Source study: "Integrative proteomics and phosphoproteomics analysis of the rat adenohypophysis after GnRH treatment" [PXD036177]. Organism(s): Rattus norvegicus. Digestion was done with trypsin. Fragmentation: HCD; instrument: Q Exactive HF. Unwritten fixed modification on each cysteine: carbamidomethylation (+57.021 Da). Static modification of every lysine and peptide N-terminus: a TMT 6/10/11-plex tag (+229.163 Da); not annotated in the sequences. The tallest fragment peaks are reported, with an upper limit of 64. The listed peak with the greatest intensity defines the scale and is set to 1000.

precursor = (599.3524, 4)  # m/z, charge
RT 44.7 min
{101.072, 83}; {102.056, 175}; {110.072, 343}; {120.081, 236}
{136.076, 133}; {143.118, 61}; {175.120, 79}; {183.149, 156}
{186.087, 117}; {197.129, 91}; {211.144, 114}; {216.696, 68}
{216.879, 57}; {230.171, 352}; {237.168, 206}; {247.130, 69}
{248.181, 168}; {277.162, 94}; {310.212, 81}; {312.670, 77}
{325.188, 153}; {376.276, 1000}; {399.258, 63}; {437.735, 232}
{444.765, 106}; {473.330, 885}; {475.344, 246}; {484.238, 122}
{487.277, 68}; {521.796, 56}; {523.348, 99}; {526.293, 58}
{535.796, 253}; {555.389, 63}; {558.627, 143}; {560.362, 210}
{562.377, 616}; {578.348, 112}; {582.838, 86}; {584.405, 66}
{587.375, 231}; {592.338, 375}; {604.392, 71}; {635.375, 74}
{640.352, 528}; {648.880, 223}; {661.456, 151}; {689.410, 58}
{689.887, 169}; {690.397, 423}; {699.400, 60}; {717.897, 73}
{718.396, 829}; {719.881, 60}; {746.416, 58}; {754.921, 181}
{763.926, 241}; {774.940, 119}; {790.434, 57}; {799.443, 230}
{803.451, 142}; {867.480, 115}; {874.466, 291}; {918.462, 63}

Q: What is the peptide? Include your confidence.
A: EKGDYLDVGIGQVSVK
How sure: 99%

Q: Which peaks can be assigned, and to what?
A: {"y1 +K": 376.276, "y2 +V": 475.344, "y3 +S": 562.377, "b4 2+": 444.765, "b5 2+ +Y": 526.293, "b6 2+ +L": 582.838, "b7 2+ +D": 640.352, "b8 2+ +V": 689.887, "b9 2+ +G": 718.396, "b10 2+ +I": 774.940, "b11 2+ +G": 803.451, "b12 2+ +Q": 867.480, "imm. Q": 101.072, "imm. E": 102.056, "imm. Y": 136.076, "cleaved tag": 230.171}

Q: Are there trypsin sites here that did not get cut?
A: 1 (after K2).

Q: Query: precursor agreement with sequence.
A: That is an error of +1.3 ppm, since the calculated m/z is 599.3516.

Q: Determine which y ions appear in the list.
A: y1, y2 and y3.